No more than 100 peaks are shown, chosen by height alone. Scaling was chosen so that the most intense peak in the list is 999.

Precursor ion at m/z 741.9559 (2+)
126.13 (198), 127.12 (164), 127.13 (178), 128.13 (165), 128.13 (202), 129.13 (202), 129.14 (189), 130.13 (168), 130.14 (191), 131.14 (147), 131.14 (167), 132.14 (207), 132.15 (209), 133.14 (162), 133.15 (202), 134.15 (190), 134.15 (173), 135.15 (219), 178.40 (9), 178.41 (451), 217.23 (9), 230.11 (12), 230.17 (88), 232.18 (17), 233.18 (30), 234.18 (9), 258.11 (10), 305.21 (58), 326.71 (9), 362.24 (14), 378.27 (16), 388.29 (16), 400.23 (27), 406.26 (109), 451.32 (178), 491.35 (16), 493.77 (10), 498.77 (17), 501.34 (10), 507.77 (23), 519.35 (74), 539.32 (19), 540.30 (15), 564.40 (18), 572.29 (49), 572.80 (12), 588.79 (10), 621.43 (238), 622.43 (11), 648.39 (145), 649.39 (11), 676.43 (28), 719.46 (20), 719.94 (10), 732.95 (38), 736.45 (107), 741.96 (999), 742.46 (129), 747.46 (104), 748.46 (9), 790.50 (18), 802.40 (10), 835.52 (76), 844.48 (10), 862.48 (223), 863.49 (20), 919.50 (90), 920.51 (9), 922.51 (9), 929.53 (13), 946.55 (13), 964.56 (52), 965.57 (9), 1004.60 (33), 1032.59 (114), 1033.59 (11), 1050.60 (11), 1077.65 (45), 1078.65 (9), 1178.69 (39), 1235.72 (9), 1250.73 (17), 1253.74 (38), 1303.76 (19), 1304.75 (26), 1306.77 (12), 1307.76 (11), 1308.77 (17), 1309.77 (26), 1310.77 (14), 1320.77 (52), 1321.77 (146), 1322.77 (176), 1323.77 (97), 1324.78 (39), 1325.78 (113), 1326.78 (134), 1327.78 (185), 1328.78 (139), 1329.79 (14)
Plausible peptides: {"[+304.2071]-TIEVDGIK[+304.2071]": "very strong, 99%"}
PTMs: a TMTpro tag on the N-terminus and a TMTpro tag on K8
Elemental formula: C54[13C]14H117N11[15N]4O20
Calculated monoisotopic mass: 1481.8950 Da
Mass error: +1.5 ppm
Bond coverage: 7 of 7
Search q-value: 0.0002
Protein match: Ras-related protein Rab-15 (RAB15, P59190)
Precursor neutral mass: 1481.897 Da
Residues the ladder does not order: none
Matched peaks: reporter ion = 126.13, reporter ion = 127.12, reporter ion = 127.13, reporter ion = 128.13, reporter ion = 128.13, reporter ion = 129.13, reporter ion = 129.14, reporter ion = 130.13, reporter ion = 130.14, reporter ion = 131.14, reporter ion = 131.14, reporter ion = 132.14, reporter ion = 132.15, reporter ion = 133.14, reporter ion = 133.15, reporter ion = 134.15, reporter ion = 134.15, reporter ion = 135.15, cleaved tag = 305.21, a1 = 378.27, b1 = 406.26, y1 = 451.32, a2 = 491.35, b2-H2O = 501.34, b2 = 519.35, y7²⁺ = 539.32, y2 = 564.40, y3 = 621.43, y3+i = 622.43, b3 = 648.39, b3+i = 649.39, a4 = 719.46, p-H2O²⁺ = 732.95, y4 = 736.45, p²⁺ = 741.96, p²⁺+i = 742.46, b4 = 747.46, b4+i = 748.46, y5 = 835.52, b5-H2O = 844.48, b5 = 862.48, b5+i = 863.49, b6 = 919.50, b6+i = 920.51, y6-H2O = 946.55, y6 = 964.56, y6+i = 965.57, a7 = 1004.60, b7 = 1032.59, b7+i = 1033.59, y7 = 1077.65, y7+i = 1078.65

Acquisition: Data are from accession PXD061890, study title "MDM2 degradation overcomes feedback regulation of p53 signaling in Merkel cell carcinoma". The sample comes from Homo sapiens. The protein sample was treated with trypsin for digestion. MS/MS on Orbitrap Fusion Lumos, fragmentation by HCD.